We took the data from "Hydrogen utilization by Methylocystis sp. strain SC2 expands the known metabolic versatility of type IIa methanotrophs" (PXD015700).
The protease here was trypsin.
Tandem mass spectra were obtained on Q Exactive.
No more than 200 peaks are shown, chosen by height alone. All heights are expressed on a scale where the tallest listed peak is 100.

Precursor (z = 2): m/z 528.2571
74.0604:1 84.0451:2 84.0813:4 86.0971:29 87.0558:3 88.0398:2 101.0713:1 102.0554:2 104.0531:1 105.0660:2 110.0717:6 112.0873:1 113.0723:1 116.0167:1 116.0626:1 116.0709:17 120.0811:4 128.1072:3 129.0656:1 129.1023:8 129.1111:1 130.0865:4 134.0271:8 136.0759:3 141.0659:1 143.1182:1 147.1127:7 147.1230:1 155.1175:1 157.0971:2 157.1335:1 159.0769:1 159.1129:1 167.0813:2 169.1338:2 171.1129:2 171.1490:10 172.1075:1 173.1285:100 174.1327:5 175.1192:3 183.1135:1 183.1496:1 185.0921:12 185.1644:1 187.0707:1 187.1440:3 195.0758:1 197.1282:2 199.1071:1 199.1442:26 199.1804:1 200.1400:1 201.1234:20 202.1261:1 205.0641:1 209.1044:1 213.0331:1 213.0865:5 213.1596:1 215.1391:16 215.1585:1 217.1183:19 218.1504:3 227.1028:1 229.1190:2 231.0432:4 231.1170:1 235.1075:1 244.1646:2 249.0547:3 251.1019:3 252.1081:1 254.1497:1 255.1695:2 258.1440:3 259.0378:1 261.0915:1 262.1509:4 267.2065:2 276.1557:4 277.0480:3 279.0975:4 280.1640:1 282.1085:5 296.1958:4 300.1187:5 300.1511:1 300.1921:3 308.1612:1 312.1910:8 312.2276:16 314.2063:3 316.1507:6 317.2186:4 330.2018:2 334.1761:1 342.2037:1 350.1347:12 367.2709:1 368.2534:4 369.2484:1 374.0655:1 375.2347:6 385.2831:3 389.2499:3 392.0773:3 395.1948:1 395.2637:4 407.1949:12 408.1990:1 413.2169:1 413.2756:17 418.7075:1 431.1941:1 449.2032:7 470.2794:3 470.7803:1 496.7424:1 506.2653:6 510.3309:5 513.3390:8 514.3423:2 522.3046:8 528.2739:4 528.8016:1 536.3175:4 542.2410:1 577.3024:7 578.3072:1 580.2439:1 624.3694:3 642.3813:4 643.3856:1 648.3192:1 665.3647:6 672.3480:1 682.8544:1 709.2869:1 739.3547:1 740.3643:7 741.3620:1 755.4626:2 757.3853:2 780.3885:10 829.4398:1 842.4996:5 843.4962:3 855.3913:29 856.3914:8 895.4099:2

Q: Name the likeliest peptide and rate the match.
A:
1. SIDYAVMEK: very strong, 99%

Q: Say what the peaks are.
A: 147.11: y1; 276.16: y2; 407.19: y3; 506.27: y4; 577.30: y5; 740.36: y6; 855.39: y7; 201.12: b2; 316.15: b3; 129.10: y1-18; 130.09: y1-17; 258.14: y2-18; 183.11: b2-18; 173.13: a2; 334.18: int YAV; 350.13: int DYA; 431.19: int AVME; 449.20: int DYAV; 84.05: imm. E-18; 84.08: imm. K-17; 86.10: imm. L/I; 88.04: imm. D; 102.06: imm. E; 104.05: imm. M; 136.08: imm. Y; 174.13: a2+i; 202.13: b2+i; 408.20: y3+i; 578.31: y5+i; 741.36: y6+i; 856.39: y7+i

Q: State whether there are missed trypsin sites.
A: No, none.

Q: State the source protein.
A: mannose-1-phosphate guanylyltransferase (manC, A0A9W6GQL5, Methylocystis echinoides), residues 248 to 256 (shared; other genes: 2).

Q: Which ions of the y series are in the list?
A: y1, y2, y3, y4, y5, y6 and y7.

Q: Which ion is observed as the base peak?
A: You are looking at a2 at m/z 173.1285, which corresponds to the first 2 residues (SI), charge 1+, minus CO.